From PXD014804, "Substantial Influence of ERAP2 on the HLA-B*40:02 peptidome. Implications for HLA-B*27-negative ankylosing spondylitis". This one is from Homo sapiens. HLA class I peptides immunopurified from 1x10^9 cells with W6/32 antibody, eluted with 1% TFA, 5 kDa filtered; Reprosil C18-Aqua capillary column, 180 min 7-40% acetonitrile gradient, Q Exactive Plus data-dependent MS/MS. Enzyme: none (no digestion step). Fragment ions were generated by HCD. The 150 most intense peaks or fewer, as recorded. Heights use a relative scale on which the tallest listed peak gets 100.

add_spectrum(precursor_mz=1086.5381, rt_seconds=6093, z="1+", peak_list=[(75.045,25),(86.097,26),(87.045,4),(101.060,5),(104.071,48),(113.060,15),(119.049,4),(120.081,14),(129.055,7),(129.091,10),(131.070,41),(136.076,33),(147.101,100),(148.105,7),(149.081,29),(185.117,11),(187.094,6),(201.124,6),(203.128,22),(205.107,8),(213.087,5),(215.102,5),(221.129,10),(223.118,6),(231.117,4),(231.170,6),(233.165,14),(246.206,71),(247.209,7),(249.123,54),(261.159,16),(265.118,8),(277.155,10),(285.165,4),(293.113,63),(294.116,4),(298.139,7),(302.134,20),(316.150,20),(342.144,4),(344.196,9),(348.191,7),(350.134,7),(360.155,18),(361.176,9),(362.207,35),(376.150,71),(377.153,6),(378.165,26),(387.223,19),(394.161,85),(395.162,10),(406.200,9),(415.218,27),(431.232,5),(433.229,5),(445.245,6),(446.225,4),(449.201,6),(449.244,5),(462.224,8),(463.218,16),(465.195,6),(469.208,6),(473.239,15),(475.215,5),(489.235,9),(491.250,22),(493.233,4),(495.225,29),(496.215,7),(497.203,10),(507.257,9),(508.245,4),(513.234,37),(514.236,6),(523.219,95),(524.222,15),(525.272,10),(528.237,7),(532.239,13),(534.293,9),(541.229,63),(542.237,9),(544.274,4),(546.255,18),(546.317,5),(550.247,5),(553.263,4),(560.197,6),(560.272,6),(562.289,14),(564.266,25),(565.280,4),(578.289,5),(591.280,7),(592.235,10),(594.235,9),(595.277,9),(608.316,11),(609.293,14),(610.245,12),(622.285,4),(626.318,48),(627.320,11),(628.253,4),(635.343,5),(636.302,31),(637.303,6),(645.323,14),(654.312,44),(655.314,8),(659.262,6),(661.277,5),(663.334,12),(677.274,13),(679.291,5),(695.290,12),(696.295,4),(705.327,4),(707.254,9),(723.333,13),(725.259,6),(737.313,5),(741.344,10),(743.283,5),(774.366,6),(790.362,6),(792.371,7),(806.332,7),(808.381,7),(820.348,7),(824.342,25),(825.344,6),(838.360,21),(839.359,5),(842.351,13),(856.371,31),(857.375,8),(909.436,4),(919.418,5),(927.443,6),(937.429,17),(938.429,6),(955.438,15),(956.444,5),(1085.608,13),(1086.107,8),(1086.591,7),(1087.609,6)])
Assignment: YETFISDVL
Probability: 99%
PTMs: none
Share of listed intensity explained: 44%
Cleavages seen: 7 of 8
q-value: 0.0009
Protein: Protein UXT (UXT, Q9UBK9)
Residues: 20-28
Order not shown by the fragments: Y1-E2
Matched peaks:
b4-H2O: 523.219
b3: 394.161
b4: 541.229
b2: 293.113
a5: 626.318
b5: 654.312
a4: 513.234
int TFI: 362.207
imm Y: 136.076
b7: 856.371
b5-H2O: 636.302
y4-H2O: 415.218
int ETF: 378.165
imm L/I: 86.097
int ETFI: 491.250
b7-H2O: 838.360
int ISD: 316.150
int SDV: 302.134
int ETF-H2O: 360.155
b8-H2O: 937.429
int FISD: 463.218
b8: 955.438
b4-H2O iso1: 524.222
imm F: 120.081
b6-H2O: 723.333
a5 iso1: 627.320
b6: 741.344
b3 iso1: 395.162
int TFI-H2O: 344.196
b4 iso1: 542.237
b5 iso1: 655.314
b7 iso1: 857.375
a2: 265.118
int FIS: 348.191
int ISD-H2O: 298.139
a4 iso1: 514.236
y2: 231.170
b8-H2O iso1: 938.429
b5-H2O iso1: 637.303
a8: 927.443
b8 iso1: 956.444
y4: 433.229
b7-H2O iso1: 839.359
y5: 546.317
b2 iso1: 294.116